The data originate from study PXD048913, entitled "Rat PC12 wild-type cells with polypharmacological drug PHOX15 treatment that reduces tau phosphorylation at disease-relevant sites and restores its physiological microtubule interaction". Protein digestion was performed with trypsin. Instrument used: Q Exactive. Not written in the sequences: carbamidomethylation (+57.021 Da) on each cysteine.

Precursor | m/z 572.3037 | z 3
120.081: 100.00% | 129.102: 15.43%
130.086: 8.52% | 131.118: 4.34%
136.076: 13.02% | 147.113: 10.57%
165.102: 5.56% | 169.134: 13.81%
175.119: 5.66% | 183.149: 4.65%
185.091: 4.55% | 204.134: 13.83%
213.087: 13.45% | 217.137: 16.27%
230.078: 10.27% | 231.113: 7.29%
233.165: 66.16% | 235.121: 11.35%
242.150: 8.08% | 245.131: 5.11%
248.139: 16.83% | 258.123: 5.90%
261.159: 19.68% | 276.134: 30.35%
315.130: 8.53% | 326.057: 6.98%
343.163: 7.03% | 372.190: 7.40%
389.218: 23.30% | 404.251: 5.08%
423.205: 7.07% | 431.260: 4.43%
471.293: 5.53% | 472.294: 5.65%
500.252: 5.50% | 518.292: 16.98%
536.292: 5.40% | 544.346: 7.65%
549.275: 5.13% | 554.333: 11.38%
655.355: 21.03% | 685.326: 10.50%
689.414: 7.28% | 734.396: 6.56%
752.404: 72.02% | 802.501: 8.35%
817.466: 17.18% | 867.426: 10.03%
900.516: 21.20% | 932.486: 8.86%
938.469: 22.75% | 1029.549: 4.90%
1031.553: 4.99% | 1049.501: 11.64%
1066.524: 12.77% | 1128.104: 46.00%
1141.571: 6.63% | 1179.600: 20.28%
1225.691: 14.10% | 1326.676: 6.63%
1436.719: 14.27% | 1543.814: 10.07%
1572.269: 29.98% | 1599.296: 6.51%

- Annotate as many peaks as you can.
  147.113: y1 +K; 204.134: y2 +G; 404.251: y4 +SL; 518.292: y5 +N; 655.355: y6 +H; 752.404: y7 +P; 867.426: y8 +D; 938.469: y9 +A; 1066.524: y10 +Q; 1179.600: y11 +L; 1326.676: y12 +F; 261.159: b2 +LF; 389.218: b3 +Q; 536.292: b4 +F; 129.102: y1-18; 130.086: y1-17; 734.396: y7-18; 1049.501: y10-17; 1436.719: y13-18; 372.190: b3-17; 233.165: a2; 185.091: internal DP-28; 213.087: internal DP; 235.121: internal PH; 242.150: internal LQ; 248.139: internal FQ-28; 276.134: internal FQ; 315.130: internal QAD; 423.205: internal FQF; 549.275: internal PHNSL; 120.081: imm. F

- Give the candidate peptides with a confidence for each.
  LFQFLQADPHNSLGK [confident]

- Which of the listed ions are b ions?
  b2, b3 and b4.

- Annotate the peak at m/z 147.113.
  For m/z 147.113, the assignment is y1: the last residue (K), charge 1+.

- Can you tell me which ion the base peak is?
  The peak at m/z 120.081 is the ion imm. F, which here means the immonium ion of phenylalanine.